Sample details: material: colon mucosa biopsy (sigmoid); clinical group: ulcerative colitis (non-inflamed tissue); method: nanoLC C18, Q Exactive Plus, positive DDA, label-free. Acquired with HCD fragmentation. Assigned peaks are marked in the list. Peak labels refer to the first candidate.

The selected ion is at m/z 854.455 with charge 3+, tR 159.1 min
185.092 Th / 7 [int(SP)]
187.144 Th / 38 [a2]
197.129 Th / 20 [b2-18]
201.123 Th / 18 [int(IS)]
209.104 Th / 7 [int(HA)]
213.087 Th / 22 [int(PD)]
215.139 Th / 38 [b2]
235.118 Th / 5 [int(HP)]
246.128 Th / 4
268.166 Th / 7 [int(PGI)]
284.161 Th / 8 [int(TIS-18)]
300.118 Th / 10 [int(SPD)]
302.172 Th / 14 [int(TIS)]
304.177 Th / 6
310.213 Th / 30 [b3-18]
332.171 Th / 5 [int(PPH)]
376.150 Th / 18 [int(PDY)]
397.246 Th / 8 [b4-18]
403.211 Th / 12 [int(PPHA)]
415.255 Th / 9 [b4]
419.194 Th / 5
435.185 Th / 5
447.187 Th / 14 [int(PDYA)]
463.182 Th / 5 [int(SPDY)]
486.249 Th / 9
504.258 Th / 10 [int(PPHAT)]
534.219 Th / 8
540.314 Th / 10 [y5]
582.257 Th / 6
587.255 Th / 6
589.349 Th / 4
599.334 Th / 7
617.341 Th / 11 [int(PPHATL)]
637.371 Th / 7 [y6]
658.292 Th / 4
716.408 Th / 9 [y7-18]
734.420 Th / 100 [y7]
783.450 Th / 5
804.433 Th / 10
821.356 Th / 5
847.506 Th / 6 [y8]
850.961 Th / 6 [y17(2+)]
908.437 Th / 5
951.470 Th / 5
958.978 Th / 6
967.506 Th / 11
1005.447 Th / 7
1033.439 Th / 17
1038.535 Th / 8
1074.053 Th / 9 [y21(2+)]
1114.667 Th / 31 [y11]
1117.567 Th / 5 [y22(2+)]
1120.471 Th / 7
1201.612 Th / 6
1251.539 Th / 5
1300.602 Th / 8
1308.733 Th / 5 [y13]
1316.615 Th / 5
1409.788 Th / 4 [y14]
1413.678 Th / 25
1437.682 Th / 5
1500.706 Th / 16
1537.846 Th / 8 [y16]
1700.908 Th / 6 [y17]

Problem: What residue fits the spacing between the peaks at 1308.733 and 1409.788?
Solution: The match is threonine (T): gap 101.055, residue mass 101.048.

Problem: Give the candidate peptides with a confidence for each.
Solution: {"LTISPDYAYGATGHPGIIPPHATLV": 0.99}

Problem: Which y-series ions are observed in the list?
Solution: y5, y6, y7, y8, y11, y13, y14, y16, y17, y21 and y22.

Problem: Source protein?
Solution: Peptidyl-prolyl cis-trans isomerase FKBP1A (FKBP1A, P62942), residues 75 to 99; it is shared, with other genes numbering 1.